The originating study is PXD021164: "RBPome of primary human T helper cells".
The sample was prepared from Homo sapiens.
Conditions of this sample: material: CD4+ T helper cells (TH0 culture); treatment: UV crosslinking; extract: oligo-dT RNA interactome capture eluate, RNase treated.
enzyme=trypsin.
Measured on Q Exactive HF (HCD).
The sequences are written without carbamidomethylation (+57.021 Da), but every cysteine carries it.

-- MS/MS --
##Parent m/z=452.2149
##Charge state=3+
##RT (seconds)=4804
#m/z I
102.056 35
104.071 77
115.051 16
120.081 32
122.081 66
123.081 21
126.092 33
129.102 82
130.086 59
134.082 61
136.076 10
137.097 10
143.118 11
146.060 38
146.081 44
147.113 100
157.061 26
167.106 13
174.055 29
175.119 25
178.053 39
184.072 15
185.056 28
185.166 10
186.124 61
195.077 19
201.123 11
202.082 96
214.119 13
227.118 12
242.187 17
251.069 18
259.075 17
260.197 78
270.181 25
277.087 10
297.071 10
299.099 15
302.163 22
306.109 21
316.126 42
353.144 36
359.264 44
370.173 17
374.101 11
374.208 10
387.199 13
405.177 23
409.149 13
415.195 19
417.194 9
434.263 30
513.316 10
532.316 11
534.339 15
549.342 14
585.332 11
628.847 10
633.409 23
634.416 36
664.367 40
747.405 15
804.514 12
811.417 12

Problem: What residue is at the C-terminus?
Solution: Lysine (K)

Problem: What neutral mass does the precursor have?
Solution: Applying (m/z − 1.00728) × 3 yields 1353.623 Da.

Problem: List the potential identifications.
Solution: SNNVEM(ox)DW(kyn)VLK (0.90)

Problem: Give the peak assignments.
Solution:
m/z 102.056: Imm-E
m/z 129.102: y1-H2O
m/z 130.086: y1-NH3
m/z 147.113: y1
m/z 184.072: b2-H2O
m/z 185.056: b2-NH3
m/z 202.082: b2
m/z 242.187: y2-H2O
m/z 260.197: y2
m/z 299.099: b3-NH3
m/z 316.126: b3
m/z 359.264: y3
m/z 387.199: a4
m/z 405.177: int. DW(kyn)V
m/z 415.195: b4
m/z 532.316: y4-NH3
m/z 549.342: y4
m/z 664.367: y5
m/z 747.405: y6-CH4SO